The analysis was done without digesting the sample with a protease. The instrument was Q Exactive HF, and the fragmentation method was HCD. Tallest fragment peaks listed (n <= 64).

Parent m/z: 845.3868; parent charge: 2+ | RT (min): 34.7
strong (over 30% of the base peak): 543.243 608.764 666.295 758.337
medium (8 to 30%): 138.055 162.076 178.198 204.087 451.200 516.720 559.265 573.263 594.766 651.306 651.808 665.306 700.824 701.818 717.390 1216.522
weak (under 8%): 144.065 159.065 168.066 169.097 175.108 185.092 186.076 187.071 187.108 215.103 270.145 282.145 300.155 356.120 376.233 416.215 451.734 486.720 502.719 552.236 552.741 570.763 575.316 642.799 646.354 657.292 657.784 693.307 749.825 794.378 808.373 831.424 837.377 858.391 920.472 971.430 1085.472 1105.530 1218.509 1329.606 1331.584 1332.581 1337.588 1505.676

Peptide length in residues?
16 amino acid residues.

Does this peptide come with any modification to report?
Yes. Modification(s): acetylation on the N-terminus.

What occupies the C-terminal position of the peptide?
G, glycine.

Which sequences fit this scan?
(ac)-AAPATEHHNNMIADVG
Certainty: confident

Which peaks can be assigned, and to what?
- 175.108: y2
- 1337.588: y12
- 1505.676: y14
- 185.092: b2
- 282.145: b3
- 971.430: b9
- 1085.472: b10
- 543.243: b10²⁺
- 1216.522: b11
- 608.764: b11²⁺
- 1329.606: b12
- 665.306: b12²⁺
- 700.824: b13²⁺
- 758.337: b14²⁺
- 749.825: b14-NH3²⁺
- 169.097: internal AP
- 187.071: internal AD
- 187.108: internal DV-CO
- 215.103: internal DV
- 270.145: internal PAT
- 300.155: internal IAD

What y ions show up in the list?
y2, y12 and y14.

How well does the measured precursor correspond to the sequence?
The deviation from the calculated m/z of 845.3861 is +0.8 ppm.

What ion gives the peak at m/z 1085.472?
Peak m/z 1085.472 -> b10: the first 10 residues (AAPATEHHNN), charge 1+.